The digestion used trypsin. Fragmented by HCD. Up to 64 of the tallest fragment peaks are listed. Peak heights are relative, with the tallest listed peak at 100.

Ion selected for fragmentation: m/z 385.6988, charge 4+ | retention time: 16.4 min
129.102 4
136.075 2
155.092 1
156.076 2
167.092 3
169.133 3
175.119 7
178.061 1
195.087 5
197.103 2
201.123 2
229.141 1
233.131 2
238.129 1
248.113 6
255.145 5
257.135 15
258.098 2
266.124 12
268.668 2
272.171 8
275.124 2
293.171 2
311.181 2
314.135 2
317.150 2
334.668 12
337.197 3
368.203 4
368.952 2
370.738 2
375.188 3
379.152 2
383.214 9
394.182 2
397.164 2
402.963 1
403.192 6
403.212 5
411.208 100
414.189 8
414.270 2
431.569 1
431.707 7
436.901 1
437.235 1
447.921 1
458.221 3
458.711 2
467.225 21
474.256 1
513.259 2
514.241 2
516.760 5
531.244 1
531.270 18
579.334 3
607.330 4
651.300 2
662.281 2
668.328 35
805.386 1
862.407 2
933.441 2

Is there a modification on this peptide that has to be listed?
Yes, the peptide bears carbamylation on the N-terminus.

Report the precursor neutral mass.
1538.766 Da [(m/z − 1.00728) × 4].

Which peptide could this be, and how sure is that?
{"(carb)-GRPGPVAGHHQMPR": "very high"}

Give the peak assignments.
167.09 -> GH-CO internal; 175.12 -> y1; 195.09 -> GH internal; 197.10 -> b4-H2O++; 229.14 -> a2; 238.13 -> HQ-CO internal; 255.15 -> y2-NH3; 257.14 -> b2; 266.12 -> HQ internal; 272.17 -> y2; 275.12 -> HH internal; 311.18 -> RPG internal; 334.67 -> y5++; 383.21 -> a4; 394.18 -> b4-NH3; 397.16 -> HQM internal; 403.19 -> y6++; 403.21 -> y3; 411.21 -> b4; 431.71 -> y7++; 458.71 -> y8-NH3++; 467.23 -> y8++; 513.26 -> y4-H2O; 514.24 -> y4-NH3; 516.76 -> y9++; 531.27 -> y4; 579.33 -> a6; 607.33 -> b6; 651.30 -> y5-NH3; 668.33 -> y5; 805.39 -> y6; 862.41 -> y7; 933.44 -> y8

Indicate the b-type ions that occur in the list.
b2, b4 and b6.